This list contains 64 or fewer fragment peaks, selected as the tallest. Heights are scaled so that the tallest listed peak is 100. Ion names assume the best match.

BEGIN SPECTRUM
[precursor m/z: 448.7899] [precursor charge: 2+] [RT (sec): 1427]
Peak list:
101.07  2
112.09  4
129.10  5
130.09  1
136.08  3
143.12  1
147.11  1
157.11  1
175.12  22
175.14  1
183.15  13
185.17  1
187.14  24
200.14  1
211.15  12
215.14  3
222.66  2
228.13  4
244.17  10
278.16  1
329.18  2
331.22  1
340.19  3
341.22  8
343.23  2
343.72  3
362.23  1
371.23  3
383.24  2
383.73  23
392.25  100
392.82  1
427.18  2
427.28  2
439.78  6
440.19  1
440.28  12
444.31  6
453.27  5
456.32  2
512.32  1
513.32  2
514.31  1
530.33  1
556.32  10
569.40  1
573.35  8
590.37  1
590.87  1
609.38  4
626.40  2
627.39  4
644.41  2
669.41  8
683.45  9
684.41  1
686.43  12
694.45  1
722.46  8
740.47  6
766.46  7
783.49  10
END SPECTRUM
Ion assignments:
mz,ion
175.12,y1
331.22,y2
444.31,y3
573.35,y4
686.43,y5
343.72,y5^2
783.49,y6
392.25,y6^2
211.15,b2
453.27,b4
722.46,b6
157.11,y1-H2O
427.28,y3-NH3
556.32,y4-NH3
669.41,y5-NH3
766.46,y6-NH3
383.24,y6-H2O^2
383.73,y6-NH3^2
183.15,a2
439.78,precursor-H2O^2
440.28,precursor-NH3^2
340.19,int. PIE
512.32,int. IELR
609.38,int. PIELR
112.09,immonium R-NH3
Best hit: LPIELRR, 99%
Modifications: none
Calculated mass: 895.5603 Da
Precursor mass error: +5.5 ppm
Backbone bonds with an ion: 6 of 6
Protein match: Antidote-toxin recognition MazE (DEACI_0504, A0A8S0X385)
Residues: 18-24
Species: Acididesulfobacillus acetoxydans
Neutral mass: 895.565 Da
Peptide ends: one end was not made by the enzyme

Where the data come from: This one is from Acididesulfobacillus acetoxydans. Conditions of this sample: strain: DSM 29876; material: cells; medium: anoxic basal medium with glycerol and yeast extract; time: mid-exponential phase; treatment: sulfate as electron acceptor (20 mM sulfate). The protease used was trypsin. Precursors were fragmented using HCD; instrument: Orbitrap Exploris 480.